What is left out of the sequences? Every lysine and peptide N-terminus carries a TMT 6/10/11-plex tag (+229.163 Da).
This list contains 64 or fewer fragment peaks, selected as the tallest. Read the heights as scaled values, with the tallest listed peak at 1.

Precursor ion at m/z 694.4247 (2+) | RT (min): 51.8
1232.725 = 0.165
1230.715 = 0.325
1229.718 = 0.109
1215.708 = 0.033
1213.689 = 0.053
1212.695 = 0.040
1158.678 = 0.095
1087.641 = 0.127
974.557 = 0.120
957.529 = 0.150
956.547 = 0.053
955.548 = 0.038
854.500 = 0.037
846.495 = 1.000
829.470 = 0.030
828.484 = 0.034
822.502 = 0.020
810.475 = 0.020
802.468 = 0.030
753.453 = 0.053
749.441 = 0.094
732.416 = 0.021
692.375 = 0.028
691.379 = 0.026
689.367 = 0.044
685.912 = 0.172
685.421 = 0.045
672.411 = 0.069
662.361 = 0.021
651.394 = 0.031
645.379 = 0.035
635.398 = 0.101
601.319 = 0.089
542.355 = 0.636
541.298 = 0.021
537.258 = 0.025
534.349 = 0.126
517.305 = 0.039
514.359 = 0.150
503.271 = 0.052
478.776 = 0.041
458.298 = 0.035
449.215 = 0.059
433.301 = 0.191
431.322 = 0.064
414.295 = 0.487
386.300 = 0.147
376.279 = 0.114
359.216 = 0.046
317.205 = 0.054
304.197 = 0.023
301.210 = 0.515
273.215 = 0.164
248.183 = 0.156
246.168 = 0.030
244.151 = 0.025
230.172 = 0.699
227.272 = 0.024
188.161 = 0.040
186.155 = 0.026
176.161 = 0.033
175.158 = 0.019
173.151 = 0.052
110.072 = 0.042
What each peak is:
230.172	whole tag
273.215	a1
301.210	b1
376.279	y1
386.300	a2
414.295	b2
433.301	y2
478.776	y7-H2O^2+
514.359	a3
534.349	y3
542.355	b3
635.398	y4
685.421	prec-H2O^2+
685.912	prec-NH3^2+
732.416	y5-NH3
749.441	y5
753.453	b5
828.484	y6-H2O
829.470	y6-NH3
846.495	y6
854.500	b6
955.548	b7
956.547	y7-H2O
957.529	y7-NH3
974.557	y7
1087.641	y8
Proposed peptides:
#1 AIQPNTTGK [0.99]
PTMs: only the fixed ones
Monoisotopic mass: 1386.8237 Da
Precursor mass error: +8.1 ppm
Backbone bonds with an ion: 8 of 8
Neutral mass: 1386.835 Da
Termini: one end was not made by the enzyme

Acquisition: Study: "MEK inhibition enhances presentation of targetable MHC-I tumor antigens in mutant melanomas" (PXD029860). Organism of origin: Homo sapiens. Experimental condition: strain: SK-MEL-28; material: melanoma cells. Cleaved with trypsin. MS2 spectra: HCD, acquired on Orbitrap Exploris 480.